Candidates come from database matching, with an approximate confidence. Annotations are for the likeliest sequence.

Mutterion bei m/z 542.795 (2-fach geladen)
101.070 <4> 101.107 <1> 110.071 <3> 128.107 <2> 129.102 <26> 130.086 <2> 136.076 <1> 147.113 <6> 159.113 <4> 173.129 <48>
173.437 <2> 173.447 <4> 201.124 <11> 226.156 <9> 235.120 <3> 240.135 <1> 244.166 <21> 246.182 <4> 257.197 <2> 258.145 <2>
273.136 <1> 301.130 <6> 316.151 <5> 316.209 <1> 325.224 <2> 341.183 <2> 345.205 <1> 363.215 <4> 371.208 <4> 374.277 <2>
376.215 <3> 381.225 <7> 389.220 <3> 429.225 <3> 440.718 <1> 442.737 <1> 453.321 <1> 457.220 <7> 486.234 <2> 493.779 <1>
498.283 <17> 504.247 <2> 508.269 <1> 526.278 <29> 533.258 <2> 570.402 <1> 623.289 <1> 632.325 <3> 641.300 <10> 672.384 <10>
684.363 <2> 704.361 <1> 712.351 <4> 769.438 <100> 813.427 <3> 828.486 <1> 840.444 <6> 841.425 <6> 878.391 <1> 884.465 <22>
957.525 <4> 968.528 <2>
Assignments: imm(K) = 101.107 | imm(H) = 110.071 | y1-H2O = 129.102 | y1-NH3 = 130.086 | imm(Y) = 136.076 | y1 = 147.113 | a2 = 173.129 | b2 = 201.124 | y2-H2O = 226.156 | int HP = 235.120 | y2 = 244.166 | int YH-CO = 273.136 | int YH = 301.130 | b3 = 316.151 | int DPK = 341.183 | y3-H2O = 363.215 | y3 = 381.225 | int PKY = 389.220 | int KYH = 429.225 | y7^2+ = 442.737 | int DPKY = 504.247 | y4-H2O = 526.278 | y5 = 672.384 | b6 = 704.361 | y6 = 769.438 | a7 = 813.427 | b7 = 841.425 | y7 = 884.465
Peptide call: TVDPKYHPK [almost certain, 99%]
Modifications: none
Chemical formula: C50H77N13O14
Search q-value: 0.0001
Species: Homo sapiens
Measured neutral mass: 1083.575 Da
Order not shown by the fragments: T1-V2, K5-Y6
Likely interfering peptide: KEEEPVKKV, charge 2, m/z 543.32; its peaks: y2 = 246.182 | b2 = 258.145 | y3 = 374.277 | y5 = 570.402 | b6 = 712.351 | y7 = 828.486 | b7 = 840.444 | y8 = 957.525

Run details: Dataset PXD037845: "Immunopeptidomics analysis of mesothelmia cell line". Taxon: Homo sapiens. There was no protease digestion in this experiment. For these measurements the instrument was Orbitrap Fusion.